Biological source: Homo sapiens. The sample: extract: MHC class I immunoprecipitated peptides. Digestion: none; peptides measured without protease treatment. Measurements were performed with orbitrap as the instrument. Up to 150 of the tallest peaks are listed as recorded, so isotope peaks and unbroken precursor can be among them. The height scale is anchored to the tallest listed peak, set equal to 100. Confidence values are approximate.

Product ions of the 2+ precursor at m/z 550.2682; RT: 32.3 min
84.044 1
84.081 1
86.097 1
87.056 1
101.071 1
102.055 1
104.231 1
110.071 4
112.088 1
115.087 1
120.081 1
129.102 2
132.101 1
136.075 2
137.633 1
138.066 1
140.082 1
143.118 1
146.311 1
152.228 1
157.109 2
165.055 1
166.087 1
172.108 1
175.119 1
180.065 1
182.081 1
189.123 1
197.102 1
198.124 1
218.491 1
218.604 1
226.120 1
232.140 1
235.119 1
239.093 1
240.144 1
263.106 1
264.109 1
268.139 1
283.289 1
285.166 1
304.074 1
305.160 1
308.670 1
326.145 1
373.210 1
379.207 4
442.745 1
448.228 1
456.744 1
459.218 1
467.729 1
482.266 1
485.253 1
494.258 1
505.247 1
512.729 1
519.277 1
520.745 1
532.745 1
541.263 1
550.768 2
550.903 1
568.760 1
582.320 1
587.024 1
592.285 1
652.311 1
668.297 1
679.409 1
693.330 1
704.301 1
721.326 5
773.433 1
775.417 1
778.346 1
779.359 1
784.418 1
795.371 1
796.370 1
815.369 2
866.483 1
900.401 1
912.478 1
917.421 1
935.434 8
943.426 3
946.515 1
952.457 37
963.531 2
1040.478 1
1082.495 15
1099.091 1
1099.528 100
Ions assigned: {"1099.528": "prec", "721.326": "b6", "379.207": "y3", "943.426": "y8", "815.369": "y7", "136.075": "Imm-Y", "467.729": "b8^2", "693.330": "a6", "166.087": "y1", "120.081": "Imm-F", "112.088": "Imm-R-NH3", "541.263": "prec-H2O^2", "917.421": "b8-NH3", "704.301": "b6-NH3", "101.071": "Imm-Q", "84.044": "Imm-E-H2O", "778.346": "b7", "505.247": "b4", "592.285": "b5", "305.160": "y2-NH3", "652.311": "y6", "285.166": "b2", "448.228": "b3", "459.218": "b8-NH3^2", "268.139": "b2-NH3", "102.055": "Imm-E"}
Suggested sequence: RQYGSEGRF, 0.90
Intensity explained: 57%
Precursor neutral mass: 1098.522 Da
Order not shown by the fragments: none
Likely co-fragmented peptide: HPRQPPAQGL (2+), giving y1 132.101, y2 189.123, b2 235.119, b4 519.277, b7 784.418, y8 866.483, b8 912.478, y9 963.531